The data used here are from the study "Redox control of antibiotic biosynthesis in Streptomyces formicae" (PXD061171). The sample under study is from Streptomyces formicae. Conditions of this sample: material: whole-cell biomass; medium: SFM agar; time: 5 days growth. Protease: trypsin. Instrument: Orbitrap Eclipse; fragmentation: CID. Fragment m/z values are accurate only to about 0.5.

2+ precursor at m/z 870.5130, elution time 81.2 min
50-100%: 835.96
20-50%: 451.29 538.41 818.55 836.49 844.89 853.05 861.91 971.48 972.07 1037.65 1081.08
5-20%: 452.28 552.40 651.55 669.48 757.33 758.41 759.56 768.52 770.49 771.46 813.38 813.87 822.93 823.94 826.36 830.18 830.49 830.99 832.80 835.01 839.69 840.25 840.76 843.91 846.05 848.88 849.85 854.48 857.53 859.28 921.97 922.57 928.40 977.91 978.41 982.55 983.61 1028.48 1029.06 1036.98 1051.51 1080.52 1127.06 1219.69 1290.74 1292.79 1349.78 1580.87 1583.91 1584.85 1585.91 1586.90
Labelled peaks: y1 = 451.29, y3 = 669.48, b5 = 758.41, y6 = 982.55, y4 = 770.49, y3-H2O = 651.55, b6 = 857.53, y1 13C = 452.28
Best match: (+304.21)-SGPPDVLTFAK(+304.21) (0.90)
Molecular formula: C68[13C]14H132N14[15N]4O22; Share of listed intensity explained: 10%; Cleavages seen: 5 of 10; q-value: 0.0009; Order not shown by the fragments: S1-D5, F9-A10